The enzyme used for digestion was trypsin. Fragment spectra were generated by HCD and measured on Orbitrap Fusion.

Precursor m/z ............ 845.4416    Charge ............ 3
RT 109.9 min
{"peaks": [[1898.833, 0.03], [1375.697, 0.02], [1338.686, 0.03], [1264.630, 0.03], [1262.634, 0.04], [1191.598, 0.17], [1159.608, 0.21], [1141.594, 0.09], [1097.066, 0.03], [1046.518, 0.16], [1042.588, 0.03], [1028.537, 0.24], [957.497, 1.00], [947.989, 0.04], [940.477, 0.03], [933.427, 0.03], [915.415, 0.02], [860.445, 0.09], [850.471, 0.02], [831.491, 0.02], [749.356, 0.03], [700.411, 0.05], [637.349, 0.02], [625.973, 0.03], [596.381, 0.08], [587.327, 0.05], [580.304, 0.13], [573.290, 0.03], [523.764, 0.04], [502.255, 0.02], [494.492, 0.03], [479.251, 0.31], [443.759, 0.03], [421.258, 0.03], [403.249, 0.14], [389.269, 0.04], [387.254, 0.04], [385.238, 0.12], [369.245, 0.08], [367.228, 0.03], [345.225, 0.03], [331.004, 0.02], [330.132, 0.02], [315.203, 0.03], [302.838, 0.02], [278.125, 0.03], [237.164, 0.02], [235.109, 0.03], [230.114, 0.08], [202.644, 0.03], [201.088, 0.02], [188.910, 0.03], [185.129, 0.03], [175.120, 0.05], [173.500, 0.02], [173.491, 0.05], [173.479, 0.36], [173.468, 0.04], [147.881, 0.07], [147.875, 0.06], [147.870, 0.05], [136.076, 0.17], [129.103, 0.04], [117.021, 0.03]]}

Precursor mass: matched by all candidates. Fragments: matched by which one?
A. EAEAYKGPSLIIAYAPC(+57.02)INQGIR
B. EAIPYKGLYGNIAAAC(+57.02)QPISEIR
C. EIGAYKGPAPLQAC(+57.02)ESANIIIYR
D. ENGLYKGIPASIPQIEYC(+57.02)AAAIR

The answer is EAEAYKGPSLIIAYAPC(+57.02)INQGIR, option A.

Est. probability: 99%
Marked peaks: y1 = 175.120 | y3 = 345.225 | y5 = 587.327 | y6 = 700.411 | y7 = 860.445 | y8 = 957.497 | y8++ = 479.251 | y9 = 1028.537 | y10 = 1191.598 | y11 = 1262.634 | b2 = 201.088 | b3 = 330.132 | b7 = 749.356 | b9 = 933.427 | b10 = 1046.518 | b10++ = 523.764 | b11 = 1159.608 | b11++ = 580.304 | y8-NH3 = 940.477 | b9-H2O = 915.415 | b11-H2O = 1141.594 | internal IA = 185.129 | internal AY = 235.109 | Imm-Y = 136.076